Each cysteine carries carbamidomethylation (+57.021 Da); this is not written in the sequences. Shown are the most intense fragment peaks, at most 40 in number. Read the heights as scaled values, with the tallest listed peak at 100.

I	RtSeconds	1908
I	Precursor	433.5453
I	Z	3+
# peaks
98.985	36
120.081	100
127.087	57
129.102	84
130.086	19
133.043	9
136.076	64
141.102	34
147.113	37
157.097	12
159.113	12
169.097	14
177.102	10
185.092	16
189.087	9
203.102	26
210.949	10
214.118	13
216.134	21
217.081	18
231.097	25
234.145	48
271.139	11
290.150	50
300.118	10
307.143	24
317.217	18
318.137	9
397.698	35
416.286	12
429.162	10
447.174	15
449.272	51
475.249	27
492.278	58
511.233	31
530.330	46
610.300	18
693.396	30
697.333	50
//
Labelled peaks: y(1) +K = 147.113; y(2) +S = 234.145; y(4) +SK[Carbamyl] = 492.278; b(2) +TE = 231.097; b(4) +SE = 447.174; y(1)-H2O = 129.102; y(1)-NH3 = 130.086; y(2)-H2O = 216.134; y(4)-NH3 = 475.249; b(3)-H2O = 300.118; b(4)-H2O = 429.162; a(2) = 203.102; GGV internal = 214.118; imm(F) = 120.081
Best candidate: TESEFGGVSK[Carbamyl]SK
Estimated probability: 0.40

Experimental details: The sample was obtained from Dreissena polymorpha. The sample was digested using trypsin. Source instrument: Q Exactive HF.